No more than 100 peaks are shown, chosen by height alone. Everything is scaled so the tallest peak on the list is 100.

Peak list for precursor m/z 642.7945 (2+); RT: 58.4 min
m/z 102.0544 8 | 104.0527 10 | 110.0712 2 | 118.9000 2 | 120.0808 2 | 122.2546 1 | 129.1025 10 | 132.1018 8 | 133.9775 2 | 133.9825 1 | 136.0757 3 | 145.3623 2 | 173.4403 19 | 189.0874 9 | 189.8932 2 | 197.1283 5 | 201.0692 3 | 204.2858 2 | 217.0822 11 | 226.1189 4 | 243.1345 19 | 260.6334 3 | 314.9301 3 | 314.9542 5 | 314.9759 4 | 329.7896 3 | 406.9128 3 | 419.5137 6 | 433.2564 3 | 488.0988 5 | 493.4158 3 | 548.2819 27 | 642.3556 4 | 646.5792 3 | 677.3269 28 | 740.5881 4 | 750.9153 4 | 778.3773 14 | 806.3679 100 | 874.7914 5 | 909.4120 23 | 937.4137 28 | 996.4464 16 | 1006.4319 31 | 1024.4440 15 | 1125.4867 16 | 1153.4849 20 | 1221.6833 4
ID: RIYDEEMSEL
How sure: confident, 99%
Modifications: none
Chemical formula: C54H85N13O21S
Theoretical neutral mass: 1283.5704 Da
Error: +3.2 ppm
Explained intensity: 77%
Cleavages seen: 7 of 9
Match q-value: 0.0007
Neutral mass: 1283.574 Da
Residues the ladder does not order: R1-Y3
Peak annotations: y1 (132.10) | b3 (433.26) | b4 (548.28) | b5 (677.33) | b6 (806.37) | b7 (937.41) | b8 (1024.44) | b9 (1153.48) | y2-H2O (243.13) | b8-H2O (1006.43) | a6 (778.38) | a7 (909.41) | a8 (996.45) | a9 (1125.49) | internal SE-CO (189.09) | internal SE (217.08) | E immonium (102.05) | M immonium (104.05) | Y immonium (136.08)

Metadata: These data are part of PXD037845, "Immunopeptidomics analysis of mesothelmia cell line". The biological material was derived from Homo sapiens. No protease was used to prepare these peptides. The instrument was Orbitrap Fusion.